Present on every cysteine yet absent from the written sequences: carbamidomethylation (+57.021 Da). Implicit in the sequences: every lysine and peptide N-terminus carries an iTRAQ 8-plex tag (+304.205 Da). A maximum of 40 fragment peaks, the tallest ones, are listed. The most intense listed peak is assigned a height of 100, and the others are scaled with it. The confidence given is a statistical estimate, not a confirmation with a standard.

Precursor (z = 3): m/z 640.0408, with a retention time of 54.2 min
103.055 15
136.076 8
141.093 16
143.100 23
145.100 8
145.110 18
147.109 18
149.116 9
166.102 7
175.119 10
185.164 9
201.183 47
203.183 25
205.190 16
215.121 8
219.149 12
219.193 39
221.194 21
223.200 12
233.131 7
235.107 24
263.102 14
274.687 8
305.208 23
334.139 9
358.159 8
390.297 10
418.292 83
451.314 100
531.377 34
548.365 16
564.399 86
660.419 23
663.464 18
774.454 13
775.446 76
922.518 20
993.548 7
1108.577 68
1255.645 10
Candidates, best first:
- ILEDFADFVIK | confident, 99%
PTMs: only the fixed ones
Theoretical neutral mass: 1917.1073 Da
Bonds covered: 10 of 10
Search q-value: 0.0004
Protein's organism: Microcystis aeruginosa
Observed mass: 1917.101 Da
Residues whose order the peaks leave open: none
Peaks accounted for: 451.31 = y1 | 564.40 = y2 | 663.46 = y3 | 418.29 = b1 | 531.38 = b2 | 660.42 = b3 | 775.45 = b4 | 922.52 = b5 | 993.55 = b6 | 1108.58 = b7 | 1255.65 = b8 | 390.30 = a1 | 235.11 = internal DF-CO | 263.10 = internal DF | 334.14 = internal DFA | 358.16 = internal LED | 305.21 = intact tag

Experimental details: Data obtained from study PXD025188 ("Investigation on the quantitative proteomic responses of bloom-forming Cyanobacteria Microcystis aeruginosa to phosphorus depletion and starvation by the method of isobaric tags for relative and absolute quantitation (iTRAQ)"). The sample comes from Microcystis aeruginosa. Protein cleavage by trypsin. Fragmentation by HCD; spectra measured on Q Exactive HF.